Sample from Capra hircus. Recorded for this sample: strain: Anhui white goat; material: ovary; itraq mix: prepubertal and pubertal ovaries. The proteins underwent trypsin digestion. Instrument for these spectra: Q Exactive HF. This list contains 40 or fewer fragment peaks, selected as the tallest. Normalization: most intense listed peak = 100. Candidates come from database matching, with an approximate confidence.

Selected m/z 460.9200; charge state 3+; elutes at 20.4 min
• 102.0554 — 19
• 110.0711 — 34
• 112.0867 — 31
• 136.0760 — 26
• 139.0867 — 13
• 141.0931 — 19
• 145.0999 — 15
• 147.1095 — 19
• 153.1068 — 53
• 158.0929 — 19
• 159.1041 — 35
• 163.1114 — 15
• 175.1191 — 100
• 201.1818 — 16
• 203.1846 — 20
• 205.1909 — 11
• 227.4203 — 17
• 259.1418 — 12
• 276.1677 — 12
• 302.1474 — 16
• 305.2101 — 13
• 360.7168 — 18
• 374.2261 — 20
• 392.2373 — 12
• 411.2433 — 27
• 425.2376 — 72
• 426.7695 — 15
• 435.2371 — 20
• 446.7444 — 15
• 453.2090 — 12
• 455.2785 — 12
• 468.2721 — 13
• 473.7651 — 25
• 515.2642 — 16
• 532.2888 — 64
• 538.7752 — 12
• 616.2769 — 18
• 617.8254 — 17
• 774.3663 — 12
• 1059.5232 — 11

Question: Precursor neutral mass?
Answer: From (m/z − 1.00728) × 3 we get 1379.738 Da.

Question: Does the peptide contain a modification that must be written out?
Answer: Yes; an iTRAQ 8-plex tag on the N-terminus.

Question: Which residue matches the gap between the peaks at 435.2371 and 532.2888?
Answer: The gap amounts to 97.0517; the matching residue is proline (P) at residue mass 97.0528.

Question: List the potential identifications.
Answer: [iTRAQ8plex]-SATREPPYR
Assignment confidence: 0.95

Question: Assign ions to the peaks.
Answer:
  175.1191 y1
  435.2371 y3
  532.2888 y4
  392.2373 b1
  360.7168 b4(2+)
  425.2376 b5(2+)
  473.7651 b6(2+)
  158.0929 y1-NH3
  515.2642 y4-NH3
  102.0554 immonium E
  112.0867 immonium R-NH3
  136.0760 immonium Y
  305.2101 tag ion

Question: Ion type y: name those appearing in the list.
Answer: y1, y3 and y4.

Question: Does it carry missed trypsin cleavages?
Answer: Missed after R4; count 1.